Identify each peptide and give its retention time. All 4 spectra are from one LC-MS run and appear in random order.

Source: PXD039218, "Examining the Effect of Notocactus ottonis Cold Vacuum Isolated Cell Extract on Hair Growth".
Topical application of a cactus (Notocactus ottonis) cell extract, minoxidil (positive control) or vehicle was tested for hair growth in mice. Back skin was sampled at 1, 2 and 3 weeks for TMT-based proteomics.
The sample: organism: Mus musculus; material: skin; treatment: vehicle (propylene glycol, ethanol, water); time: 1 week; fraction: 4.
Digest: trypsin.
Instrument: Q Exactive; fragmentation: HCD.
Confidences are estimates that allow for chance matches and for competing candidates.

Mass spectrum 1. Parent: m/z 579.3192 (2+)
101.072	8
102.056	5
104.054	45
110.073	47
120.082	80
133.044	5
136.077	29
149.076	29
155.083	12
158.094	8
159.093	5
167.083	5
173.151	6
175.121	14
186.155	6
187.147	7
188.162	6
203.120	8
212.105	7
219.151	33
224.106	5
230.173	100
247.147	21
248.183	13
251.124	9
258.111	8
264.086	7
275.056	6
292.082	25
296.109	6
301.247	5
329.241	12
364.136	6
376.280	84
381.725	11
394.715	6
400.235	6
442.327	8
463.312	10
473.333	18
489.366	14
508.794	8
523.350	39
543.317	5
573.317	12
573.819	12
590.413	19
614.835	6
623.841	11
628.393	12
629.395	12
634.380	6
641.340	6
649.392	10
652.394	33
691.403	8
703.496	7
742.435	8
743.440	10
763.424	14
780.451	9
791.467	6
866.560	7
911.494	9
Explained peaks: 230.173 (cleaved tag), 376.280 (y_1), 120.082 (F immonium), 104.054 (M immonium), 523.350 (y_2), 219.151 (a_2), 652.394 (y_3), 247.147 (b_2), 763.424 (y_4-NH3), 381.725 (y_4-H2O++), 911.494 (y_5), 780.451 (y_4), 101.072 (Q immonium), 634.380 (y_3-H2O), 102.056 (E immonium)
Leading candidate: VFMQEFK(tmt)
How sure: confident
Recorded at 50.3 min

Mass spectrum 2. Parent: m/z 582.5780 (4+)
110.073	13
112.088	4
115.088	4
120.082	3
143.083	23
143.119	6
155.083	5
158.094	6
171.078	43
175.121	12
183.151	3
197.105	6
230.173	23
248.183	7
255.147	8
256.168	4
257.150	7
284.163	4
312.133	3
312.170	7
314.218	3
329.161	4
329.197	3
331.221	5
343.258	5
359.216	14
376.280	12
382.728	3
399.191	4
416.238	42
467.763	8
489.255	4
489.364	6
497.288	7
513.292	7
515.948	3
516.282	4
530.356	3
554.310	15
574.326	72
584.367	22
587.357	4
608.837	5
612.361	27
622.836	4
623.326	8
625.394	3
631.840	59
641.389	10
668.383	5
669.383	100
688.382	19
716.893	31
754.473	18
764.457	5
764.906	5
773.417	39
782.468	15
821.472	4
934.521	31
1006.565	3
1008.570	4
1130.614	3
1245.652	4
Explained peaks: 669.383 (b_5), 574.326 (y_12++), 631.840 (y_13++), 171.078 (int P(ox)G), 416.238 (b_2), 773.417 (y_16++), 716.893 (y_15++), 934.521 (y_10), 612.361 (b_4), 230.173 (cleaved tag), 143.083 (int P(ox)G-CO), 584.367 (a_4), 688.382 (y_14++), 754.473 (a_6), 554.310 (y_6), 782.468 (b_6), 359.216 (b_1), 175.121 (y_1), 641.389 (a_5), 255.147 (y_2-NH3), 467.763 (y_10++), 623.326 (y_13-NH3++), 312.170 (y_3-NH3), 513.292 (b_3), 497.288 (y_5), 158.094 (y_1-NH3), 155.083 (int GP), 331.221 (a_1), 764.457 (y_8), 764.906 (y_16-NH3++), 284.163 (int GLP(ox)), 329.161 (int DGR), 622.836 (y_13-H2O++), 399.191 (int P(ox)GID), 112.088 (R-NH3 immonium), 1245.652 (y_13-NH3), 821.472 (y_9), 516.282 (y_16+++ 13C), 329.197 (y_3), 382.728 (y_8++), 1130.614 (y_12-NH3), 515.948 (y_16+++)
Leading candidate: (tmt)-EGPVGLP(ox)GIDGRP(ox)GPIGPAGPR
How sure: probable
Recorded at 54.6 min

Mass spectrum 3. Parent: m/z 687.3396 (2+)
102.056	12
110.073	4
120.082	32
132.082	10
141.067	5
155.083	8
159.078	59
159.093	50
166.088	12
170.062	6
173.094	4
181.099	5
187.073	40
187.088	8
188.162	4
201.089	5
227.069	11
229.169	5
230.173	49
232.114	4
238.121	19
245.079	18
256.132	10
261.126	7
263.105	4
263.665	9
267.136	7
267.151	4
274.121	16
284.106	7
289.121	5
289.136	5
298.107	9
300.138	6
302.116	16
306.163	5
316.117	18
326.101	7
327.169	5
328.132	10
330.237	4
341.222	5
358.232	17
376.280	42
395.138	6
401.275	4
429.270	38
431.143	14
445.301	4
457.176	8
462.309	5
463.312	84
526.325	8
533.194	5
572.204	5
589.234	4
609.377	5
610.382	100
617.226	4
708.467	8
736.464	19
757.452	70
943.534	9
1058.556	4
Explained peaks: 610.382 (y_3), 463.312 (y_2), 757.452 (y_4), 159.078 (a_2), 159.093 (W immonium), 230.173 (cleaved tag), 376.280 (y_1), 187.073 (b_2), 120.082 (F immonium), 316.117 (b_3), 245.079 (int ED), 274.121 (int DW-CO), 302.116 (int DW), 431.143 (b_4), 102.056 (E immonium), 227.069 (int ED-H2O), 298.107 (b_3-H2O), 943.534 (y_5), 201.089 (int AE), 1058.556 (y_6), 445.301 (y_2-H2O), 617.226 (b_5), 173.094 (int AE-CO), 589.234 (a_5)
Leading candidate: DAEDWFFSK(tmt)
How sure: confident
Recorded at 90.2 min

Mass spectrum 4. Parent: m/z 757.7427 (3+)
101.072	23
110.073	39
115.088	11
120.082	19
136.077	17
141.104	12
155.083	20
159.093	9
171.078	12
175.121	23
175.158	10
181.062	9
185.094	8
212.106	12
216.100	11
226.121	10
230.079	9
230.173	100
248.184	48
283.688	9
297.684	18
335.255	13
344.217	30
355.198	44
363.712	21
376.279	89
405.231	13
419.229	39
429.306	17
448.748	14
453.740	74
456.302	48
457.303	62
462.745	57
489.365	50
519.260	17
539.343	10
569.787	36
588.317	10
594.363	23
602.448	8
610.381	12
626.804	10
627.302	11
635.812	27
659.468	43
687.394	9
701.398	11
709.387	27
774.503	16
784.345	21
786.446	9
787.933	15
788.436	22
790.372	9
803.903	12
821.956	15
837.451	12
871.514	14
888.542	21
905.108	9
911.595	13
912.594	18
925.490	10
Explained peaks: 230.173 (cleaved tag), 376.279 (y_1), 453.740 (b_6-H2O++), 457.303 (b_2), 462.745 (b_6++), 489.365 (y_2), 355.198 (b_4++), 659.468 (y_4), 419.229 (b_5++), 110.073 (H immonium), 569.787 (b_8-H2O++), 344.217 (b_1), 635.812 (b_9++), 709.387 (b_4), 594.363 (b_3), 101.072 (Q immonium), 888.542 (y_6), 297.684 (b_3++), 429.306 (a_2), 519.260 (b_7-H2O++), 774.503 (y_5), 871.514 (y_6-NH3), 837.451 (b_5), 216.100 (int QS), 627.302 (b_9-NH3++), 626.804 (b_9-H2O++), 230.079 (int ND), 602.448 (y_3)
Leading candidate: (tmt)-NIHDQSMTNINDGLLK(tmt)
How sure: probable
Recorded at 52.3 min